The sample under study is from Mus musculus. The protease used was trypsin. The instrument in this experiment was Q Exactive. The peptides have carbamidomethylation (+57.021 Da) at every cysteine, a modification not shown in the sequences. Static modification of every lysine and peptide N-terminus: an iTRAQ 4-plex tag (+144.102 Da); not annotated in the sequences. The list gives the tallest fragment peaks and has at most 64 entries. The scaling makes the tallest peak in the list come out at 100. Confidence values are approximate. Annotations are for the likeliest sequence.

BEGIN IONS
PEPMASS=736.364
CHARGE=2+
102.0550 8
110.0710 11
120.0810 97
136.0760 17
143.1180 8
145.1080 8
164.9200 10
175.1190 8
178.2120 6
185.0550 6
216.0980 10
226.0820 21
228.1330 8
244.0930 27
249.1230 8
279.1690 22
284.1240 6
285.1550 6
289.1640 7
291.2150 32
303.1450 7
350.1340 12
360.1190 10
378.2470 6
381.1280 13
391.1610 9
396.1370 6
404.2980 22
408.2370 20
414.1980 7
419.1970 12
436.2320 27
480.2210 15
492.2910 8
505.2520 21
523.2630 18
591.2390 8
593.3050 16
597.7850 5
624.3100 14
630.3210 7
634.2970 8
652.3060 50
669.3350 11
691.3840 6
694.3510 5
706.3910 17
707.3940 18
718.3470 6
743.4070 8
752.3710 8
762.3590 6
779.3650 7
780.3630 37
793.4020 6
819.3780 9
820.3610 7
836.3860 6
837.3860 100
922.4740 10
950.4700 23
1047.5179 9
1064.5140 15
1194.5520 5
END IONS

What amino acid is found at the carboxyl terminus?
That is leucine or isoleucine (L/I).

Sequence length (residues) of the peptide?
12 residues.

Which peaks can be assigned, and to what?
279.17 -> y2+ +FL, 289.16 -> b2+ +GS, 436.23 -> b3+ +F, 523.26 -> b4+ +S, 652.31 -> b5+ +E, 780.36 -> b6+ +Q, 837.39 -> b7+ +G, 950.47 -> b8+ +I, 1064.51 -> b9+ +N, 505.25 -> b4-H2O+, 634.30 -> b5-H2O+, 762.36 -> b6-H2O+, 819.38 -> b7-H2O+, 820.36 -> b7-NH3+, 408.24 -> a3+, 624.31 -> a5+, 752.37 -> a6+, 922.47 -> a8+, 216.10 -> internal NE-CO, 226.08 -> internal NE-H2O, 228.13 -> internal IN, 244.09 -> internal NE, 285.16 -> internal GIN, 391.16 -> internal NEF, 414.20 -> internal GINE, 102.06 -> immonium E, 120.08 -> immonium F, 145.11 -> intact tag

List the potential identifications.
GSFSEQGINEFL 0.99

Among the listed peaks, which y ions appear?
y2.

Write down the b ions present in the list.
b2, b3, b4, b5, b6, b7, b8 and b9.

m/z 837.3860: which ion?
m/z 837.3860 is b7+: the first 7 residues (GSFSEQG), charge 1+.

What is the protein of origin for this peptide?
Protein disulfide-isomerase A6 (Pdia6, Q922R8), residues 374 to 385.